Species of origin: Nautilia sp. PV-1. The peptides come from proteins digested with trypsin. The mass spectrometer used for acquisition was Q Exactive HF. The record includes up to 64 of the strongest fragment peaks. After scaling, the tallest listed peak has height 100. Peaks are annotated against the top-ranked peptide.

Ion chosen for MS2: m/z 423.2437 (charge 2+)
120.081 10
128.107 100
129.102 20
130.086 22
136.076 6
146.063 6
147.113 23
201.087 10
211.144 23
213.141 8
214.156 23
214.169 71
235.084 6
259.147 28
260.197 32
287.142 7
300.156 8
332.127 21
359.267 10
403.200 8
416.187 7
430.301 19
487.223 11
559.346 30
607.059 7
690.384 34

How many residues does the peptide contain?
Peptide length = 7 residues.

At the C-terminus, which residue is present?
K (lysine).

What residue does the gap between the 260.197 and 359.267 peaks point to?
The residue matching the gap of 99.070 is valine (V), residue mass 99.068.

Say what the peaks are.
147.11 -> y1; 260.20 -> y2; 359.27 -> y3; 430.30 -> y4; 559.35 -> y5; 690.38 -> y6; 287.14 -> b2; 416.19 -> b3; 487.22 -> b4; 129.10 -> y1-H2O; 130.09 -> y1-NH3; 128.11 -> a1; 259.15 -> a2; 201.09 -> int. EA; 300.16 -> int. EAV; 332.13 -> int. MEA

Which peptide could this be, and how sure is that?
[+42.0106]-LMEAVLK [0.90]

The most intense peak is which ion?
Identity of m/z 128.107: a1 - the first residue (L), charge 1+, minus CO.